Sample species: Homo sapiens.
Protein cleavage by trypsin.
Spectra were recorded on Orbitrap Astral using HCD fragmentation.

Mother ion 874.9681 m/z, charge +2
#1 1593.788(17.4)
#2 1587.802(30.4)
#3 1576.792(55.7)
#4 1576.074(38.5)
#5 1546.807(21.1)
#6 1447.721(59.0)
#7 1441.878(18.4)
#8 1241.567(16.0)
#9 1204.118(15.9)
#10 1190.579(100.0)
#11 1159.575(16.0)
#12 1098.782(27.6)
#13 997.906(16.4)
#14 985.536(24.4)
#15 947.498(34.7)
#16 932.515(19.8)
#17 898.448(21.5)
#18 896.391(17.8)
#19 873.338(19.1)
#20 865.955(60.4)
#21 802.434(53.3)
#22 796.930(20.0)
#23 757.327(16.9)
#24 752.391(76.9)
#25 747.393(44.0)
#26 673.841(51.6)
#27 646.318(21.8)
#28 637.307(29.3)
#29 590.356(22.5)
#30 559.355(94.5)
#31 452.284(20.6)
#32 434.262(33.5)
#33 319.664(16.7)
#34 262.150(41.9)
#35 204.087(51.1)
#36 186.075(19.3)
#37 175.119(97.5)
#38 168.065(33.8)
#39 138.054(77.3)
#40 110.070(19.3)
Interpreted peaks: b7 (1190.579) | y1 (175.119) | y5 (559.355) | b10^2 (752.391) | parent-18^2 (865.955) | b4 (802.434) | y8 (947.498) | b1 (434.262) | b8-18^2 (637.307) | b2 (590.356) | b8^2 (646.318) | y10 (1159.575)
Best match: [TMTpro]-ERPDC[Carbamidomethyl]LDTVLAR (99%)
Chemical formula: C67[13C]7H126N20[15N]2O24S
Share of listed intensity explained: 44%
Cleavages seen: 7 of 11
Taxon: Homo sapiens